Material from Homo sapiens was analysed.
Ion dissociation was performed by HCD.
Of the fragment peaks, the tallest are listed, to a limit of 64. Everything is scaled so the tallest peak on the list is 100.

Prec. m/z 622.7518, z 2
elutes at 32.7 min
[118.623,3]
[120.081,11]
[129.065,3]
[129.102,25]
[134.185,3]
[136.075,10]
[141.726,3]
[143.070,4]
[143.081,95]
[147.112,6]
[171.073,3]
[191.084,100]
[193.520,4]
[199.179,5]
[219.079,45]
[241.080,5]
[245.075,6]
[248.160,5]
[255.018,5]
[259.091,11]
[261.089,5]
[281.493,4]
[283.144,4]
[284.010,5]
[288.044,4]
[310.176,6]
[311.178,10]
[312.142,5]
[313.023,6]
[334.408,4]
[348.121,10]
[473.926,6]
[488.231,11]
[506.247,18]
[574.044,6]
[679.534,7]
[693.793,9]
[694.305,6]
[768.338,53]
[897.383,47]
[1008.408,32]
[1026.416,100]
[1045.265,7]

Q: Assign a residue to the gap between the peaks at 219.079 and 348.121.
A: Observed difference: 129.042. Matching residue: glutamate (E). Residue mass: 129.043.

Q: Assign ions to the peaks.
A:
120.081: F immonium
129.102: y1-H2O
147.112: y1
191.084: a2
219.079: b2
241.080: internal EE-H2O
245.075: internal DE
248.160: y2
259.091: internal EE
261.089: internal ME
348.121: b3
488.231: y4-H2O
506.247: y4
768.338: y6
897.383: y7
1008.408: y8-H2O
1026.416: y8

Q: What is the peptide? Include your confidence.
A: SMEEFDEETK
Conf.: confident